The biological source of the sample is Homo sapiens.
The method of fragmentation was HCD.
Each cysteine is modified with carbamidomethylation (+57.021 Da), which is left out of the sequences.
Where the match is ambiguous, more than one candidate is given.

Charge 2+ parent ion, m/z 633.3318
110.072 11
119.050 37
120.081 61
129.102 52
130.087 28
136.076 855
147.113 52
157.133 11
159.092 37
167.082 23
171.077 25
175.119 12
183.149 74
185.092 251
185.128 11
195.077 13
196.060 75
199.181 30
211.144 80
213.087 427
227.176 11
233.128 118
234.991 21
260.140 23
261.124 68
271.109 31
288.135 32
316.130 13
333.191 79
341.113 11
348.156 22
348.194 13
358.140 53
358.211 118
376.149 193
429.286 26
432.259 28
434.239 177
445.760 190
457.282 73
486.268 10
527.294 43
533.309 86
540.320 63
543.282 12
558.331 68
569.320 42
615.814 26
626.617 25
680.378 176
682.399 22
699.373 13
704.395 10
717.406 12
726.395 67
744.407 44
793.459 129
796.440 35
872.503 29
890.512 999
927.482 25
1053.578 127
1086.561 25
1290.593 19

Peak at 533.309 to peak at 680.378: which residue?
Measured gap 147.069 versus residue mass 147.068: a match to phenylalanine (F).

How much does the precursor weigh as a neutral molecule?
Using (m/z − 1.00728) × 2, the mass is 1264.649 Da.

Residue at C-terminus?
Lysine (K)

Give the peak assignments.
147.113: y(1)
333.191: y(2)
434.239: y(3)
533.309: y(4)
680.378: y(5)
793.459: y(6)
890.512: y(7)
445.760: y(7)++
1053.578: y(8)
527.294: y(8)++
213.087: b(2)
376.149: b(3)
129.102: y(1)-H2O
130.087: y(1)-NH3
872.503: y(7)-H2O
195.077: b(2)-H2O
358.140: b(3)-H2O
185.092: a(2)
348.156: a(3)
183.149: internal PL-CO
211.144: internal PL
233.128: internal PY-CO
260.140: internal TW-CO
261.124: internal PY
288.135: internal TW
348.194: internal FVT
358.211: internal PLF
457.282: internal PLFV
558.331: internal PLFVT
744.407: internal PLFVTW
120.081: immonium F
136.076: immonium Y
159.092: immonium W

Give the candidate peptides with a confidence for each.
DPYPLFVTWK [confident]

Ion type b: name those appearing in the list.
b2 and b3.

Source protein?
AMMECR1-like protein (AMMECR1L, Q6DCA0), residues 134 to 143.

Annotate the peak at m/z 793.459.
The ion y(6) accounts for m/z 793.459: the last 6 residues (LFVTWK), charge 1+.

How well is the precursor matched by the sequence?
The m/z calculates to 633.3319, so the error is -0.1 ppm.